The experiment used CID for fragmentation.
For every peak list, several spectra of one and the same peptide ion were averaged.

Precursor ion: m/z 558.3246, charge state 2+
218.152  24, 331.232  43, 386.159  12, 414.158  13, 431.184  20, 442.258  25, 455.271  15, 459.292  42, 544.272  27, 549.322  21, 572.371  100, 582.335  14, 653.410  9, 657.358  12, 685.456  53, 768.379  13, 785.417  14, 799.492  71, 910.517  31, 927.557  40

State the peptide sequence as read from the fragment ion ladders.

Precursor (2+) at m/z 558.3246: neutral mass 1114.635 Da.

Start at 19.018 (water plus a proton) and follow the y series from the C-terminus:
y2 218.152: +199.134 = a mass that would fit A + K
y3 331.232: +113.080 = L/I
y4 459.292: +128.060 = Q
y5 572.371: +113.079 = L/I
y6 685.456: +113.085 = L/I
y7 799.492: +114.036 = N
y8 927.557: +128.065 = Q
What remains between the final y ion and the whole peptide (MH+)? 188.08 = a mass that would fit S + T

b-ion series, N-terminus onward, starting at 1.007 (a proton):
b 431.184: +430.177 = a gap that this step does not resolve
b 544.272: +113.088 = L/I
b 657.358: +113.086 = L/I
b 785.417: +128.059 = Q
The gap from the last b ion to the whole peptide (MH+, less water) is 312.21, which corresponds to tentatively R + R

Together the steps give {188.08}QNLLQL{199.134}, with each open stretch written as its mass. Each L may be isoleucine.

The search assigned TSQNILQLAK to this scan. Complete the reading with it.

188.08 = TS (calculated 188.080)
199.134 = AK (calculated 199.132)
Whole peptide: calculated 1114.635 Da, measured 1114.635.

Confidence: confident
Identified fragments: [(218.15, "y2 +AK"), (331.23, "y3 +L"), (459.29, "y4 +Q"), (572.37, "y5 +L"), (685.46, "y6 +I"), (799.49, "y7 +N"), (927.56, "y8 +Q"), (431.18, "b4"), (544.27, "b5 +I"), (657.36, "b6 +L"), (785.42, "b7 +Q"), (442.26, "y4-NH3"), (910.52, "y8-NH3"), (414.16, "b4-NH3"), (768.38, "b7-NH3"), (549.32, "prec-H2O++")]